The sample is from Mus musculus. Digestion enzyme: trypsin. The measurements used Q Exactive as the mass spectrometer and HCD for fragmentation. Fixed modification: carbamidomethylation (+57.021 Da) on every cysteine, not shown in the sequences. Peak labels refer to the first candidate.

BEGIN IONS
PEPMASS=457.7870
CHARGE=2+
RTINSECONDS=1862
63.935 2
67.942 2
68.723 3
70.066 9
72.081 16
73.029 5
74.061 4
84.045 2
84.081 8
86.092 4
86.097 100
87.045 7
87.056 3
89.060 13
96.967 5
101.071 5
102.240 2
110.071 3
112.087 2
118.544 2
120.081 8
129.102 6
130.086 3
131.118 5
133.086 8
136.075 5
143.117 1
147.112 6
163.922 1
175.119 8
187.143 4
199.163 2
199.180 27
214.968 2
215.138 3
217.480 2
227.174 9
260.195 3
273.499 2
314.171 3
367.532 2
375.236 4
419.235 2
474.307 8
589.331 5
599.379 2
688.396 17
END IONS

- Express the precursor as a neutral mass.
  The m/z less the proton mass (1.00728), all multiplied by 2, is 913.559 Da.

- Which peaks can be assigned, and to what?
  175.119 (y1 +R), 375.236 (y3 +LS), 474.307 (y4 +V), 589.331 (y5 +D), 688.396 (y6 +V), 227.174 (b2 +LI), 199.180 (a2), 314.171 (int. VDV), 72.081 (immonium V), 86.097 (immonium L/I), 112.087 (immonium R-NH3)

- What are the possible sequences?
  LIVDVLSR (prob. 0.99)

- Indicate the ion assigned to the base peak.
  The signal at m/z 86.097 is annotated immonium L/I: the immonium ion of leucine or isoleucine.

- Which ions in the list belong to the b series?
  b2.

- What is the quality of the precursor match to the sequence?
  The error is -0.2 ppm relative to the theoretical m/z of 457.7871.